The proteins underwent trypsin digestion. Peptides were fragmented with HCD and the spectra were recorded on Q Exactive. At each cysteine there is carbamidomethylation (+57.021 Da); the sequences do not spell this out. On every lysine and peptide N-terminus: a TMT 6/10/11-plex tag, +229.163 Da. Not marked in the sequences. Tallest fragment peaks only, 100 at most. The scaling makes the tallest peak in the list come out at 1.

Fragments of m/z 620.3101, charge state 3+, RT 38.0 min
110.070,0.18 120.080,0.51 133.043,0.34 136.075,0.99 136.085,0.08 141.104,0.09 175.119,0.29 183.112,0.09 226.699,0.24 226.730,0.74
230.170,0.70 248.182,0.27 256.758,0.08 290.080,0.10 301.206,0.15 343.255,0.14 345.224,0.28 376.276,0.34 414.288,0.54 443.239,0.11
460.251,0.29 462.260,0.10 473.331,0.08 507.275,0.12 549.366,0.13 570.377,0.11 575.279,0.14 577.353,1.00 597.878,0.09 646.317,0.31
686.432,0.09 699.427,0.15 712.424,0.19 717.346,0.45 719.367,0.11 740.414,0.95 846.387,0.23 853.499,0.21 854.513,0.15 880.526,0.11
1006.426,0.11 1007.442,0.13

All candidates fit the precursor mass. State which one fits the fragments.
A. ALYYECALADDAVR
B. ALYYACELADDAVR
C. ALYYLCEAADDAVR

C
b and y ions with a match: 9 for A, 9 for B and 13 for C.

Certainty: very high, 99%
Interpreted peaks: y1 175.119, y3 345.224, y4 460.251, y5 575.279, y6 646.317, y7 717.346, y8 846.387, y9 1006.426, b1 301.206, b2 414.288, b3 577.353, b4 740.414, b5 853.499, a3 549.366, a4 712.424, internal CE 290.080, immonium C(cam) 133.043, immonium Y 136.075, cleaved tag 230.170, b5 isotope 854.513, y9 isotope 1007.442